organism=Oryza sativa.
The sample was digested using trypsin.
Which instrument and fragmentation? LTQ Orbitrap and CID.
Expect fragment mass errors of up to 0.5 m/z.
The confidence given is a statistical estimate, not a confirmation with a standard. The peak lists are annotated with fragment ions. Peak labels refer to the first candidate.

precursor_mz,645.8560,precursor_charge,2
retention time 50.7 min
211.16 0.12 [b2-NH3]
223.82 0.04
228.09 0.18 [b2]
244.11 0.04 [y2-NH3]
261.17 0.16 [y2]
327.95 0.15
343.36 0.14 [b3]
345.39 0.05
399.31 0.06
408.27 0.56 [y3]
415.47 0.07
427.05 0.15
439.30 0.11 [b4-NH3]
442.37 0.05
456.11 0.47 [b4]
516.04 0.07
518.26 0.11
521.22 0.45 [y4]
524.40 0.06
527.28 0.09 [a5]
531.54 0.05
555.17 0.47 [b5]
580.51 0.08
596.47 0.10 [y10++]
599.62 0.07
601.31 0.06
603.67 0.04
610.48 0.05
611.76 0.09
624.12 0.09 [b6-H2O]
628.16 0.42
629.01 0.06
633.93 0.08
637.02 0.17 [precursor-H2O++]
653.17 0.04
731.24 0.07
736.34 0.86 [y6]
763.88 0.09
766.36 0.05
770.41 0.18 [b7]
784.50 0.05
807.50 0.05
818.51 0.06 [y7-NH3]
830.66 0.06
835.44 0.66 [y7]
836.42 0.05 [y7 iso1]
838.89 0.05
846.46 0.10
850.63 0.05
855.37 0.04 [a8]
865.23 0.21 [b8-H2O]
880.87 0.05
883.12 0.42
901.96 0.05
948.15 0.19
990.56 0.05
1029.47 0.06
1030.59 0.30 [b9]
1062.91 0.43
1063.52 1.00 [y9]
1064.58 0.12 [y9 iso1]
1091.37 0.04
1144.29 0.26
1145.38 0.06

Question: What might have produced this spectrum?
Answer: VQDIVSQIFNK
Confidence: very strong, 99%